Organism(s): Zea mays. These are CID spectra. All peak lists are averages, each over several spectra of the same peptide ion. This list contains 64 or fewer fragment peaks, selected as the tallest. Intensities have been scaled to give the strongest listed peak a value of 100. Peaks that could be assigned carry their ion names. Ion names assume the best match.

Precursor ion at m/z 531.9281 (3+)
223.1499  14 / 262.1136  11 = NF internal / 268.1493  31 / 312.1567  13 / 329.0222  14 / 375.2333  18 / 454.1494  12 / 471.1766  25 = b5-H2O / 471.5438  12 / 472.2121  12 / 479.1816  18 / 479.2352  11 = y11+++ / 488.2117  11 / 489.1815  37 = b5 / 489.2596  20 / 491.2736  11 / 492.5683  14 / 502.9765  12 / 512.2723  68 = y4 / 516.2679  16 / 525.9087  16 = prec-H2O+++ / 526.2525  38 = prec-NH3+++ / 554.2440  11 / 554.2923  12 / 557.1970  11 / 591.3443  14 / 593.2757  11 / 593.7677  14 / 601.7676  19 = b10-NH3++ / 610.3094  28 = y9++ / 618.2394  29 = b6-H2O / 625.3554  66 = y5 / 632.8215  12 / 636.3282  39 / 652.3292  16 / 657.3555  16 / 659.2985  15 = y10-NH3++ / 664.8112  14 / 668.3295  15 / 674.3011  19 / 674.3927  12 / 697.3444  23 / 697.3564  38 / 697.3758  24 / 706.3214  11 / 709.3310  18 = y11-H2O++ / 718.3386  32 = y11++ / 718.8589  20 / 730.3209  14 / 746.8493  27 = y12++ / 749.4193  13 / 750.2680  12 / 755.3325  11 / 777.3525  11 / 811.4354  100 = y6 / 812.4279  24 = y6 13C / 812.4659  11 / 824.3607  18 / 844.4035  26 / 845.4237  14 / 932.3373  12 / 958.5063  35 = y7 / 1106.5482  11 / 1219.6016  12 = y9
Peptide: TGTN[+0.9840]NFFWIHLDK
Estimated probability: 0.90
Other candidates: TGTNN[+0.9840]FFWIHLDK - 0.10
The site of the modification is ambiguous.
PTMs: deamidation on N4
Calculated mass: 1592.7623 Da
Bond coverage: 8 of 12
Stretches of unproven order: T3-N4, H10-K13